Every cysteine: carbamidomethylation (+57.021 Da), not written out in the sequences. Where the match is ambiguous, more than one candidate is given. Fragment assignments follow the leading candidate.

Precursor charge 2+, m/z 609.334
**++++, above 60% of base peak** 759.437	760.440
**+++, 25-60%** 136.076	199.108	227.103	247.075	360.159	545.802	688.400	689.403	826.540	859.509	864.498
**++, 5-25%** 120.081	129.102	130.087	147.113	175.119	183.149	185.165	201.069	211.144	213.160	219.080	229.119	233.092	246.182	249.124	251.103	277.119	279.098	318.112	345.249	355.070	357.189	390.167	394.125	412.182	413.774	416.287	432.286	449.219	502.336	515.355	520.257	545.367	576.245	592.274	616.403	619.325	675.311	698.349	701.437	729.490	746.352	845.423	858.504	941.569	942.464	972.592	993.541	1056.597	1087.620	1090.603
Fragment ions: 175.119 -> y1 +R | 502.336 -> y4 +TLI | 688.400 -> y6 +GE | 759.437 -> y7 +A | 858.504 -> y8 +V | 247.075 -> b2 +MD | 360.159 -> b3 +L | 219.080 -> a2
Peptide call: MDLVAGETLIR
Est. probability: 99%
Formula: C52H92N14O17S
Theoretical neutral mass: 1216.6486 Da
Explained intensity: 22%
Backbone bonds with an ion: 6 of 10
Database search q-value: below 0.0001
Observed mass: 1216.653 Da
Likely also present: YDDPIAIATLK, 2+, precursor 610.33. Ions: 147.113 -> y1 | 279.098 -> b2 | 394.125 -> b3 | 545.367 -> y5 | 616.403 -> y6 | 729.490 -> y7 | 826.540 -> y8 | 941.569 -> y9 | 1056.597 -> y10

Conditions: Material from Moorella thermoacetica ATCC 39073 was analysed. Sample details: strain: ATCC 39073. The proteins had been digested by trypsin. The measurements used Orbitrap Fusion Lumos as the mass spectrometer and HCD for fragmentation.